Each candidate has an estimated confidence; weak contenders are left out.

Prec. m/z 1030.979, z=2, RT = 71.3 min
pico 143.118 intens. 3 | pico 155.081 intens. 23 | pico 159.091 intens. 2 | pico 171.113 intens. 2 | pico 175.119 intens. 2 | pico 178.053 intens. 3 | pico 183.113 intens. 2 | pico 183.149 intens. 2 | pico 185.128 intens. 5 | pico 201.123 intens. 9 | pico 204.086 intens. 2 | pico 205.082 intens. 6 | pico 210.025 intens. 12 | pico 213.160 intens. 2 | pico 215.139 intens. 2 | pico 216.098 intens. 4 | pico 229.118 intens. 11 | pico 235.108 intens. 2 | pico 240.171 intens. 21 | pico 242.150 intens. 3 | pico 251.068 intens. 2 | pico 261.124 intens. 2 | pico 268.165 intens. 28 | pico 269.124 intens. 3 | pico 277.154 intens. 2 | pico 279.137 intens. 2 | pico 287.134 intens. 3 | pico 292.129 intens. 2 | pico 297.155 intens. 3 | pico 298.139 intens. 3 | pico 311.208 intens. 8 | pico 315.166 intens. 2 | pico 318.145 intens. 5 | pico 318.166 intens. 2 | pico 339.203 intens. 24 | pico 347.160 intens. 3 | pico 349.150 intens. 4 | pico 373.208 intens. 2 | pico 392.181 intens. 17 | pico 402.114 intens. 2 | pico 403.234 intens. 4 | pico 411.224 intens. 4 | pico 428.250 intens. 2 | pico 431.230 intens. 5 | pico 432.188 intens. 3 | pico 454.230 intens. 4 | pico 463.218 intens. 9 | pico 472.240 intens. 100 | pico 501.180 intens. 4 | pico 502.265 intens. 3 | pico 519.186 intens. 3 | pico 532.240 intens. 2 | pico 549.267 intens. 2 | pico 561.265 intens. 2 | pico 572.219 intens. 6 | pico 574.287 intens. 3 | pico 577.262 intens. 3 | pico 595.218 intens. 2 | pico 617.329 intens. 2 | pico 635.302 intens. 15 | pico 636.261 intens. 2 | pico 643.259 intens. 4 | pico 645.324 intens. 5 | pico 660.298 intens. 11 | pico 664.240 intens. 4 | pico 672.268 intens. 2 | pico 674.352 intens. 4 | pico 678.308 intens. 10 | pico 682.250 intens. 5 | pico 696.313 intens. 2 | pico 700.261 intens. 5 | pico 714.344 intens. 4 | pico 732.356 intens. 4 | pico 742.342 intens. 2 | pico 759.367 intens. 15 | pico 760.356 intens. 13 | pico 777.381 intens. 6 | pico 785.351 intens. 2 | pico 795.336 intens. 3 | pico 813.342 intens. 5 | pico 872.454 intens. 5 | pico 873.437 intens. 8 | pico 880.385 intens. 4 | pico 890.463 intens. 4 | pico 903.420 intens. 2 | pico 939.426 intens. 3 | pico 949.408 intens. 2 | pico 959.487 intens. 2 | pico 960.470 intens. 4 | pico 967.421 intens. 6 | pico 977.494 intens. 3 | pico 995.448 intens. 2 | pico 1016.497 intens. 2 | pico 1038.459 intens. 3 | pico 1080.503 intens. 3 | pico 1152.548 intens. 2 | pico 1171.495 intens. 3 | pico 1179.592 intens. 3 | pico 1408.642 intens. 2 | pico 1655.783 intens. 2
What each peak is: 472.240 is y5; 268.165 is int(PGI); 339.203 is int(PGIA); 155.081 is int(PG); 392.181 is b3; 759.367 is b7-H2O; 635.302 is y6; 760.356 is b7-NH3; 660.298 is b6-H2O; 229.118 is b2; 678.308 is b6; 463.218 is b4; 201.123 is a2; 873.437 is b8-NH3; 205.082 is y2; 777.381 is b7; 431.230 is int(YPGI); 318.145 is int(YPG); 185.128 is int(IA); 872.454 is b8-H2O; 454.230 is y5-H2O; 349.150 is int(YAN); 960.470 is b9-NH3; 890.463 is b8; 216.098 is int(NT); 287.134 is int(ANT); 242.150 is int(GIA); 297.155 is int(NTV-H2O); 269.124 is int(ANT-H2O); 577.262 is b5; 1171.495 is y12; 977.494 is b9; 143.118 is int(GI-CO); 1408.642 is b14-H2O; 277.154 is int(LY); 235.108 is int(YA); 959.487 is b9-H2O; 318.166 is y3; 261.124 is int(YP); 428.250 is int(NTVL); 315.166 is int(NTV); 549.267 is a5; 1016.497 is b10-H2O; 213.160 is int(VL); 171.113 is int(GI)
Best match: DLYANTVLSGGSTM(ox)YPGIAD - 99%
Modifications: oxidation on M14 | Monoisotopic mass: 2059.9408 Da | Share of listed intensity explained: 67% | Backbone bonds with an ion: 12 of 19 | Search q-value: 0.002 | Measured neutral mass: 2059.943 Da | Specificity: one end was not made by the enzyme | Residues whose order the peaks leave open: D1-L2, G10-M14, P16-G17, A19-D20

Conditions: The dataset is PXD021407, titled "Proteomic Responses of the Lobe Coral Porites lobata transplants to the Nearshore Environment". Sample organism: Porites lobata. Reciprocal transplant experiment with lobe coral colonies from a polluted nearshore site and a less polluted offshore site, testing whether the populations are locally adapted. Fragments of three colonies per population were back- or cross-transplanted for 30 days (4 origin-by-site treatments) and the coral host proteome was compared. Sample conditions: material: coral fragment; extract: host S9 post-mitochondrial protein fraction, tryptic digest. Cleavage enzyme: trypsin. MS2 spectra: HCD, acquired on Q Exactive.